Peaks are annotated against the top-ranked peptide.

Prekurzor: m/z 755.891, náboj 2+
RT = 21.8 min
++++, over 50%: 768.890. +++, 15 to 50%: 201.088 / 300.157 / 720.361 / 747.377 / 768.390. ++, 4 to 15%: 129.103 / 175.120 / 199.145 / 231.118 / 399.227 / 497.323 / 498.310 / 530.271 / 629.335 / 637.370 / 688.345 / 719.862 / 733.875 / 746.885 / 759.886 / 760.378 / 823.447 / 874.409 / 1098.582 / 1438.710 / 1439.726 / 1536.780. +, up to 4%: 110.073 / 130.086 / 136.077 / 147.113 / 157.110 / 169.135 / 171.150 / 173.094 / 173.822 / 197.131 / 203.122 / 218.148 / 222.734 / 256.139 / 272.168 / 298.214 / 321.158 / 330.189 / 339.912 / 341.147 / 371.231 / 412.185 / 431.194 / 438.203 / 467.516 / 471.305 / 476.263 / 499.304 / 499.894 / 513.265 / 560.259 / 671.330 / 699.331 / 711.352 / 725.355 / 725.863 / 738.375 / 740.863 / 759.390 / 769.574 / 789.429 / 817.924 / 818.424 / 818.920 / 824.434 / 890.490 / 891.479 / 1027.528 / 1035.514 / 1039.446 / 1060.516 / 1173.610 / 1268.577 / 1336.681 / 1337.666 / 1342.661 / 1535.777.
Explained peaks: y1 +R = 175.120, y5 = 637.370, y7 +AD = 823.447, y9 +PD = 1035.514, b4 = 476.263, b6 +PD = 688.345, b7 +A = 759.390, b8 +D = 874.409, b10 +SV = 1060.516, b11 +I = 1173.610, b12 +Y = 1336.681, y1-H2O = 157.110, y2-NH3 = 321.158, y12-NH3 = 1337.666, b6-NH3 = 671.330, parent-H2O++ = 746.885, parent-NH3++ = 747.377, imm. Y = 136.077
Proposed peptide: RAFTPDADSVIYR (prob. 99%)
Molecular formula: C67H103N19O21 | Backbone bonds with an ion: 7 of 12 | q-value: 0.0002 | Neutral mass: 1509.767 Da | Stretches of unproven order: R1-T4, P5-D6, S9-V10
Likely co-fragmented peptide: AEVVVMVPPGADAHTYEPKPR, charge 3, m/z 755.06; its peaks: b2 = 201.088, b3 = 300.157, b4 = 399.227, y4 = 497.323, b6 = 629.335, y6 = 789.429, y9 = 1098.582, y13 = 1438.710, y14 = 1535.777

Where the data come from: Sample details: material: cells; genotype: wild type; treatment: electron donor: ethanol; dose: 20 mM; medium: sulfate basal medium with cobalt and vitamin B12; time: mid-exponential phase. The proteins underwent trypsin digestion. Which instrument and fragmentation? Orbitrap Exploris 480 and HCD.